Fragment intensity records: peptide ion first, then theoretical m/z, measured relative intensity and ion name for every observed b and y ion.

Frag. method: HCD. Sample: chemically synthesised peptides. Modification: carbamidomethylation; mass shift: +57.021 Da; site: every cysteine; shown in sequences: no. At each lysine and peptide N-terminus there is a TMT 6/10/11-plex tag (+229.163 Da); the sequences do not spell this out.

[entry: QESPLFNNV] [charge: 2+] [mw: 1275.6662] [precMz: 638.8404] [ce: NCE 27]
    118.086,1 y1
    232.129,16 y2
    346.172,11 y3
    487.271,6 b2
    493.241,3 y4
    574.303,35 b3
    703.377,3 y6
    784.440,100 b5
    931.509,40 b6
    1045.552,22 b7
    1159.594,2 b8
$$$$

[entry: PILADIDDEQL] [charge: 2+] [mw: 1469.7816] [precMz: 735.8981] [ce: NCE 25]
    260.160,60 y2
    440.307,30 b2
    553.391,30 b3
    624.428,70 b4
    739.455,100 b5
    852.539,80 b6
    967.566,80 b7
    1082.593,90 b8
    1211.636,100 b9
$$$$

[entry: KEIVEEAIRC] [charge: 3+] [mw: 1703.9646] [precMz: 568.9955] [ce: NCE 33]
    179.048,33 y1
    294.218,17 b1(2+)
    335.150,7 y2
    358.739,98 b2(2+)
    389.182,1 y6(2+)
    415.281,59 b3(2+)
    448.234,4 y3
    464.815,37 b4(2+)
    519.271,27 y4
    529.337,49 b5(2+)
    587.428,2 b1
    593.858,79 b6(2+)
    629.376,100 b7(2+)
    648.313,21 y5
    685.918,23 b8(2+)
    777.356,22 y6
    876.424,25 y7
    928.623,2 b4
    989.508,13 y8
    1118.551,6 y9
$$$$